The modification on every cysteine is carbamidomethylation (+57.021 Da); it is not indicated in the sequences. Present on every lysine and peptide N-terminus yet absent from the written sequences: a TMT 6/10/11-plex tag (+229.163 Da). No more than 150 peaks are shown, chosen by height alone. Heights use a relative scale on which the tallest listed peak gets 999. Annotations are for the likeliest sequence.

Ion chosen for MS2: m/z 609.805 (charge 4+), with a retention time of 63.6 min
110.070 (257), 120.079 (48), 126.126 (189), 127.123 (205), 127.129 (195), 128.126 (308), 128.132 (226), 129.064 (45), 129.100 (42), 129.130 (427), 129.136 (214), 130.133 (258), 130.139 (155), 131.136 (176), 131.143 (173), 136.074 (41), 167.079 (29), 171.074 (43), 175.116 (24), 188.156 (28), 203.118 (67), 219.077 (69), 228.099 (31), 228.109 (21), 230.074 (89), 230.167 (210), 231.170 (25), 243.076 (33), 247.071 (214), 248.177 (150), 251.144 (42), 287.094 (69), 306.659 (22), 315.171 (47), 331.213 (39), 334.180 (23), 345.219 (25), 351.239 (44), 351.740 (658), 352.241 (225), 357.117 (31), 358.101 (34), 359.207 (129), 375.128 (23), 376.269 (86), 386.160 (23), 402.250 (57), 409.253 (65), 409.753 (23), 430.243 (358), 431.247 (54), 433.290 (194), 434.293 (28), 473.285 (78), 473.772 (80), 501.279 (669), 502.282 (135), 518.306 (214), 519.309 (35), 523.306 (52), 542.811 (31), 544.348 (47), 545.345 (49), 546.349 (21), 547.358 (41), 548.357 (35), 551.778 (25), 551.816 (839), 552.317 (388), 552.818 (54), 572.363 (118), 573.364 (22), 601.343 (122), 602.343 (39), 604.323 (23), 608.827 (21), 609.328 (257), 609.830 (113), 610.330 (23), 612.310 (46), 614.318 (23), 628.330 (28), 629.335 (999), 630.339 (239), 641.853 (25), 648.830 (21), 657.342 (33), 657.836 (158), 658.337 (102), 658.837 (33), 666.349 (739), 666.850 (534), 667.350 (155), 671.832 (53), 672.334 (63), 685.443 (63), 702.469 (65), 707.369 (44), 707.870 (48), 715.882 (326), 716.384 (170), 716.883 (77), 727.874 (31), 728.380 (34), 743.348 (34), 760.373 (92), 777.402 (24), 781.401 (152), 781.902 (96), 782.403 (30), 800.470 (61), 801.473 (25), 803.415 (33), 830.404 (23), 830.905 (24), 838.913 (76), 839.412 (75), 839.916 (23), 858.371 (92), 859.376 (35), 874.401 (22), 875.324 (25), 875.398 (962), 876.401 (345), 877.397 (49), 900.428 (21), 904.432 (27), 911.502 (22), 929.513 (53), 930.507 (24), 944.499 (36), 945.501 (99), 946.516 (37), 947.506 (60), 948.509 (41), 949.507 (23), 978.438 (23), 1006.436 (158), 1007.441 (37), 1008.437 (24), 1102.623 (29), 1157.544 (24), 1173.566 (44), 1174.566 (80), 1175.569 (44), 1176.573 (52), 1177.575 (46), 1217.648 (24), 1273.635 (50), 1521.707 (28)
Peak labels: y1 +K = 376.269 | y2 +G = 433.290 | y4 +LR = 702.469 | y4++ = 351.740 | y5++ +D = 409.253 | y6++ +E = 473.772 | y7++ +V = 523.306 | y8 +G = 1102.623 | y8++ = 551.816 | y9 +D = 1217.648 | y10++ +N = 666.349 | y11++ +V = 715.882 | y12++ +M = 781.401 | y13++ +D = 838.913 | y14++ +M = 904.432 | b1 +E = 359.207 | b2 +A = 430.243 | b3 +A = 501.279 | b4 +Q = 629.335 | b5 +M = 760.373 | b6 +D = 875.398 | b7 +M = 1006.436 | y3-NH3 = 572.363 | y4-NH3 = 685.443 | y5-NH3 = 800.470 | y6-NH3 = 929.513 | y8-H2O++ = 542.811 | y10-H2O++ = 657.342 | y10-NH3++ = 657.836 | y11-NH3++ = 707.369 | y13-NH3++ = 830.404 | b4-NH3 = 612.310 | b5-NH3 = 743.348 | b6-NH3 = 858.371 | a1 = 331.213 | a2 = 402.250 | a3 = 473.285 | a4 = 601.343 | a7 = 978.438 | internal-MD-CO = 219.077 | internal-ND = 230.074 | internal-MD = 247.071 | internal-NDG = 287.094 | internal-QMD = 375.128 | internal-VNDG = 386.160 | intact tag = 230.167 | reporter ion = 126.126 | reporter ion = 127.123 | reporter ion = 127.129 | reporter ion = 128.126 | reporter ion = 128.132 | reporter ion = 129.130 | reporter ion = 129.136 | reporter ion = 130.133 | reporter ion = 130.139 | reporter ion = 131.136 | reporter ion = 131.143 | intact tag M+1 = 231.170 | y4++ M+1 = 352.241 | y5++ M+1 = 409.753 | b2 M+1 = 431.247 | y2 M+1 = 434.293 | b3 M+1 = 502.282 | y8++ M+1 = 552.317 | y8++ M+2 = 552.818 | y3-NH3 M+1 = 573.364 | a4 M+1 = 602.343 | b4 M+1 = 630.339 | y10-NH3++ M+1 = 658.337 | y10-NH3++ M+2 = 658.837 | y10++ M+1 = 666.850 | y10++ M+2 = 667.350 | y11-NH3++ M+1 = 707.870 | y11++ M+1 = 716.384 | y11++ M+2 = 716.883 | y12++ M+1 = 781.902 | y12++ M+2 = 782.403 | y5-NH3 M+1 = 801.473 | y13-NH3++ M+1 = 830.905 | y13++ M+1 = 839.412 | y13++ M+2 = 839.916 | b6-NH3 M+1 = 859.376 | b6 M+1 = 876.401 | b6 M+2 = 877.397 | b7 M+1 = 1007.441 | b7 M+2 = 1008.437
Candidate peptides:
- EAAQMDMVNDGVEDLRGK, 99%
Bonds covered: 16 of 17
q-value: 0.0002
From protein: Glutathione S-transferase P 1 (Gstp1, P19157)
Species: Mus musculus
Residues whose order the peaks leave open: L15-R16

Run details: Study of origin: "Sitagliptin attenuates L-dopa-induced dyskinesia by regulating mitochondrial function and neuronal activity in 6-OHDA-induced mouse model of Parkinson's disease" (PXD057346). The biological source of the sample is Mus musculus. Recorded for this sample: run type: fraction series; material: striatum; mixed conditions: vehicle + L-dopa and sitagliptin + L-dopa; fraction: fraction 03. The proteins underwent trypsin digestion. The peptide ions were fragmented by HCD; the mass spectrometer was Orbitrap Exploris 240.